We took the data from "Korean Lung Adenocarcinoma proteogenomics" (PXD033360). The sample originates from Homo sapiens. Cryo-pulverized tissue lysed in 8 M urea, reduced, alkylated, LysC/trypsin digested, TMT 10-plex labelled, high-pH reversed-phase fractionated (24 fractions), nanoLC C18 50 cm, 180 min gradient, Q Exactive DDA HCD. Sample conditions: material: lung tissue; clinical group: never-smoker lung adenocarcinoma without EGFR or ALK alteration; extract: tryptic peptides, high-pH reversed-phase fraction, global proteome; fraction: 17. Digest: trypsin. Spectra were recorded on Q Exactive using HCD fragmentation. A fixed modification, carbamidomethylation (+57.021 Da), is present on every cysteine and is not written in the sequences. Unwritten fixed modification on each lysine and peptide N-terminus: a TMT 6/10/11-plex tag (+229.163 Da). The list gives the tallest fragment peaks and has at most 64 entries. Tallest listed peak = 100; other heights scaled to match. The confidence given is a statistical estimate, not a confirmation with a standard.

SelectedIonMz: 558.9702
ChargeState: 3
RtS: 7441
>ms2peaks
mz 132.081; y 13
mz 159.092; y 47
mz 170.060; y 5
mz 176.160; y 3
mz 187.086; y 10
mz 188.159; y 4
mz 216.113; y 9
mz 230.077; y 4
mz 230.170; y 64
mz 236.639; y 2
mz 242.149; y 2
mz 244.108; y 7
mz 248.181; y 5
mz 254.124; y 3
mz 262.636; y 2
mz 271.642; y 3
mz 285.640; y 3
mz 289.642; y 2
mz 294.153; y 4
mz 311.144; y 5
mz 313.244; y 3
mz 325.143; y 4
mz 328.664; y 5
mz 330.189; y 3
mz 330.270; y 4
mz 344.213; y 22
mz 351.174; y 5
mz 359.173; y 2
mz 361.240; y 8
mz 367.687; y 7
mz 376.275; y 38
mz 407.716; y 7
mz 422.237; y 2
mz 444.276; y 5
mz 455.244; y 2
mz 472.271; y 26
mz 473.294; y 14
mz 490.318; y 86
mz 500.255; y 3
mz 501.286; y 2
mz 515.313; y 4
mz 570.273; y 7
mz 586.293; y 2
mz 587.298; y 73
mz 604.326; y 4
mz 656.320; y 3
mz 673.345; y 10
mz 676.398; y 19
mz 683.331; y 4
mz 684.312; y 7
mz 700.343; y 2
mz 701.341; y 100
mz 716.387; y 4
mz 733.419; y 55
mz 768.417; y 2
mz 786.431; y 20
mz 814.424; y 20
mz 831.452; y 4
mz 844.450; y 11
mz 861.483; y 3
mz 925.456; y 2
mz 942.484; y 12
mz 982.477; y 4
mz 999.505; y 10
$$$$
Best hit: NQDNLQGWNK [0.99]
Mods: only the fixed ones; Theoretical neutral mass: 1673.8891 Da; Cleavages seen: 9 of 9; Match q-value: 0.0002; From protein: UMP-CMP kinase (CMPK1, P30085); Species: Homo sapiens; Measured neutral mass: 1673.889 Da
Annotation:
159.092,W immonium
216.113,int GW-CO
230.077,int DN
230.170,whole tag
242.149,int LQ
244.108,int GW
330.189,y3-NH3^2
344.213,b1
376.275,y1
444.276,a2
455.244,b2-NH3
472.271,b2
473.294,y2-NH3
490.318,y2
570.273,b3-NH3
587.298,b3
673.345,a4
676.398,y3
683.331,b4-H2O
684.312,b4-NH3
701.341,b4
716.387,y4-NH3
733.419,y4
786.431,a5
814.424,b5
844.450,y5-NH3
861.483,y5
925.456,b6-NH3
942.484,b6
982.477,b7-NH3
999.505,b7